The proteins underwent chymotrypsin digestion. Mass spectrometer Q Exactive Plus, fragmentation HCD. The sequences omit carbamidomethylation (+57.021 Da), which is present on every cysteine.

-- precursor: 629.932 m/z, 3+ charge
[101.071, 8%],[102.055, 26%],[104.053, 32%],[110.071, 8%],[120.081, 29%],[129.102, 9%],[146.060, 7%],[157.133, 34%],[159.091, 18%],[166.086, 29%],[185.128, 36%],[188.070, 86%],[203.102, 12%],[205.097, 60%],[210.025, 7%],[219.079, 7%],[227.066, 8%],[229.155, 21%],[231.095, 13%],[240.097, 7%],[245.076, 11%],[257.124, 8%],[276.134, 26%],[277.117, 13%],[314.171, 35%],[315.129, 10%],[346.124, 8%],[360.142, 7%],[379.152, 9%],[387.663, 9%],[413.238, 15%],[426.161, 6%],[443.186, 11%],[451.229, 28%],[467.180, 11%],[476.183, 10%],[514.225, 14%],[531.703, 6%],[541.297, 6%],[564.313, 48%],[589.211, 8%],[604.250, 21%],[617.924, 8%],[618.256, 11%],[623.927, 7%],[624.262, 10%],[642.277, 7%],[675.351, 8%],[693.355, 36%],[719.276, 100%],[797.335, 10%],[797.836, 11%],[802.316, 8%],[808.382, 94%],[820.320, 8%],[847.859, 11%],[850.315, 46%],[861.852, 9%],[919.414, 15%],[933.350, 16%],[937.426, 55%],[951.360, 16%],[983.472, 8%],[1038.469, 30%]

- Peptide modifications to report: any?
  The answer is no.

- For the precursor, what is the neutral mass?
  Subtract 1.00728 from the m/z and multiply the result by 3: 1886.774 Da.

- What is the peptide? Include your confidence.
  {"GRCTEDMTEDELREF": "99%"}

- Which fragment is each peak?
  719.28 is b6; 808.38 is y6; 937.43 is y7; 564.31 is y4; 850.32 is b7; 693.36 is y5; 104.05 is Imm-M; 1038.47 is y8; 120.08 is Imm-F; 166.09 is y1; 451.23 is y3; 102.06 is Imm-E; 604.25 is b5; 933.35 is b8-H2O; 951.36 is b8; 919.41 is y7-H2O; 231.10 is TE internal; 277.12 is y2-H2O; 203.10 is TE-CO internal; 797.84 is b13++ iso1; 245.08 is ED internal; 467.18 is b8-H2O++; 797.34 is b13++; 476.18 is b8++; 624.26 is precursor-NH3+++; 861.85 is b14++; 227.07 is ED-H2O internal; 346.12 is TED internal; 589.21 is b10-H2O++; 675.35 is y5-H2O; 360.14 is b6++; 623.93 is precursor-H2O+++; 531.70 is b9-H2O++

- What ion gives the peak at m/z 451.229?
  The ion y3 accounts for m/z 451.229: the last 3 residues (REF), charge 1+.